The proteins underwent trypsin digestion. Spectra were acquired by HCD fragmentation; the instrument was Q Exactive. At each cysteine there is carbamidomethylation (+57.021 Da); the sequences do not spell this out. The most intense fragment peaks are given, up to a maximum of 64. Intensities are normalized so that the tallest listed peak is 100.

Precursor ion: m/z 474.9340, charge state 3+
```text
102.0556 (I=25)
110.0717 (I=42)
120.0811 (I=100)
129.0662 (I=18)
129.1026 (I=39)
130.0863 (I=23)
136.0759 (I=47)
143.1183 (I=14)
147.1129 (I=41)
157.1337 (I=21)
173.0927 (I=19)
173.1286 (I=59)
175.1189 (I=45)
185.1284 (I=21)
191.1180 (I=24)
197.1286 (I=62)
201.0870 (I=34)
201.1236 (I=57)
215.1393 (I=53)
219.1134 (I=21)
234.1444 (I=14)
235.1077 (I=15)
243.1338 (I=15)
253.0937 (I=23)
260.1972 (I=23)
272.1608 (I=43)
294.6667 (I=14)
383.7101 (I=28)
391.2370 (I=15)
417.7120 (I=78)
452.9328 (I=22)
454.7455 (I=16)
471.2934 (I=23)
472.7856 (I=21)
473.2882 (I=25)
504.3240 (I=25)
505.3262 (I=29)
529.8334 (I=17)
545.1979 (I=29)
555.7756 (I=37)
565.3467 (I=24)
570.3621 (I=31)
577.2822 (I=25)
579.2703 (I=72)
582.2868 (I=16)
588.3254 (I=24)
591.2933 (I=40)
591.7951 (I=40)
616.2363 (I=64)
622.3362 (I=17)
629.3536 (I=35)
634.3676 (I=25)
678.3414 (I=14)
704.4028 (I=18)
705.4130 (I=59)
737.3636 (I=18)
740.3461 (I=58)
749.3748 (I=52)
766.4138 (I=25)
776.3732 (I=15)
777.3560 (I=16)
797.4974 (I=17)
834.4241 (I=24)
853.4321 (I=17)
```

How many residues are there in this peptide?
13 amino acid residues.

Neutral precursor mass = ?
1421.780 Da, found by subtracting 1.00728 from the m/z and multiplying the difference by 3.

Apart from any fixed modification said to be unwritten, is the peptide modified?
No, none.

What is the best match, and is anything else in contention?
GKATLVIYDDLSK (0.99)

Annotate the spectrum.
b3-H2O 2+ (120.08) | y6 (740.35) | imm Y (136.08) | y1 (147.11) | y1-H2O (129.10) | b6 (570.36) | y5 (577.28) | b5 (471.29) | y1-NH3 (130.09) | y7 (853.43) | y2 (234.14)
Looks chimeric with: HDYEAVASDAAHGLFHR/4 at m/z 474.72, with y1 (175.12) | b2 (253.09) | b4 (545.20) | b5 (616.24) | y5 (629.35) | y6 (766.41)